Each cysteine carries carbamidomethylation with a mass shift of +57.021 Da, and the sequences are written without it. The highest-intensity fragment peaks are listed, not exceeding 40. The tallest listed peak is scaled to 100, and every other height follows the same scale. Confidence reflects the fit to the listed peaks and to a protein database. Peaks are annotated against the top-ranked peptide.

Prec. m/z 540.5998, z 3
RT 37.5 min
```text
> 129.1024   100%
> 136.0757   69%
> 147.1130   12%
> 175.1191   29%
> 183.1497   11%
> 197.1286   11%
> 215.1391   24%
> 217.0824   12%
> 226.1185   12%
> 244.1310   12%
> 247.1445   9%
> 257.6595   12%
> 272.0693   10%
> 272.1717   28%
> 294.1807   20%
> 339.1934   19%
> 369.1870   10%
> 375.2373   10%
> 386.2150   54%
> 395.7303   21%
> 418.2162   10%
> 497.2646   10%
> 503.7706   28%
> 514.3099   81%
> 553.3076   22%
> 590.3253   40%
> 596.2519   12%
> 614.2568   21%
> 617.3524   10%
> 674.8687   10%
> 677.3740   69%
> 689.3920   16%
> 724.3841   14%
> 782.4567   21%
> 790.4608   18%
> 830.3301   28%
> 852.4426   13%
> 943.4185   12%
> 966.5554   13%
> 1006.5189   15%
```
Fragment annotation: 175.12 y1 +R, 272.17 y2 +P, 386.22 y3 +N, 514.31 y4 +K, 257.66 y4 2+, 677.37 y5 +Y, 339.19 y5 2+, 790.46 y6 +L, 395.73 y6 2+, 1006.52 y8 +SE, 503.77 y8 2+, 553.31 y9 2+ +V, 617.35 y10 2+ +K, 674.87 y11 2+ +D, 272.07 b2 +CQ[Ammonia-loss], 614.26 b5 +DKV, 830.33 b7 +SE, 943.42 b8 +L, 369.19 y3-NH3, 596.25 b5-H2O, 217.08 int(SE), 244.13 int(DK), 136.08 imm. Y
Likeliest peptide: CQ[Ammonia-loss]DKVSELYKNPR (prob. 90%)
Mods: ammonia loss on Q2
Elemental formula: C69H110N20O23S
Calculated mass: 1618.7773 Da
Mass error: +0.1 ppm
Matched intensity: 63%
Protein match: Glycogen phosphorylase, muscle form (Pygm, Q9WUB3)
Residues: 784-796
Measured neutral mass: 1618.778 Da

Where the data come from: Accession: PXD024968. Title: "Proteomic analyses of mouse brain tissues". The sample analysed here came from Mus musculus. Protease: trypsin. Instrument = Q Exactive HF; fragmentation = HCD.